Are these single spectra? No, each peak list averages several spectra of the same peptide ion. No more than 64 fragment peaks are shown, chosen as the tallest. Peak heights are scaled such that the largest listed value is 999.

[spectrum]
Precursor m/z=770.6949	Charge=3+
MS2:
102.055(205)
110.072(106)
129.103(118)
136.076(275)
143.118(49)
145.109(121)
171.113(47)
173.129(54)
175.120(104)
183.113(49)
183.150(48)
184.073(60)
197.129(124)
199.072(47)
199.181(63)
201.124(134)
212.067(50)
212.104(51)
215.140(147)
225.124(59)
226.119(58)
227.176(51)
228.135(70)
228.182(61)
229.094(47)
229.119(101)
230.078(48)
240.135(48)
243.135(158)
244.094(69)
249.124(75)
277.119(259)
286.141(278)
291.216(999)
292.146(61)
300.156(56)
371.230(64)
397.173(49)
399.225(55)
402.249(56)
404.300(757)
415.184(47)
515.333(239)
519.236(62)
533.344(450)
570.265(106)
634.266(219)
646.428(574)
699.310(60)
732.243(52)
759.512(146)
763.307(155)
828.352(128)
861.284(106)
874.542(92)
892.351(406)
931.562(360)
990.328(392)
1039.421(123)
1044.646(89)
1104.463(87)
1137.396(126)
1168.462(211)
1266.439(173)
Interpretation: [+144.1021]-M[+15.9949]TGS[+79.9663]DEEFEIGDILEIK[+144.1021]
Match confidence: 65%
Could also be: [+144.1021]-M[+15.9949]T[+79.9663]GSDEEFEIGDILEIK[+144.1021], probability 35%
Matched peaks for the leading candidate:
* 291.216 = y1+
* 404.300 = y2+
* 646.428 = y4+
* 533.344 = y3+
* 892.351 = b7-H3PO4+
* 990.328 = b7+
* 931.562 = y7+
* 286.141 = int. IGD
* 277.119 = int. EF
* 515.333 = y3-H2O+
* 634.266 = b5-H3PO4+
* 1168.462 = b9-H3PO4+
* 102.055 = Imm-E
* 1266.439 = b9+
* 243.135 = int. EI
* 763.307 = b6-H3PO4+
* 215.140 = int. EI-CO
* 759.512 = y5+
* 201.124 = int. DI-CO
* 1137.396 = b8+
* 1039.421 = b8-H3PO4+
* 145.109 = tag ion
* 861.284 = b6+
* 229.119 = int. DI
* 874.542 = y6+
* 1044.646 = y8+
* 249.124 = int. EF-CO
* 199.181 = int. IL-CO
* 519.236 = b4-H3PO4+
* 292.146 = b1+
* 225.124 = int. EI-H2O
* 300.156 = int. EIG
* 399.225 = int. IGDI
* 732.243 = b5+
* 227.176 = int. IL
* 143.118 = int. IG-CO
* 415.184 = int. EIGD
* 171.113 = int. IG

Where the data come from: Organism of origin: Plasmodium falciparum. Precursors were fragmented using HCD.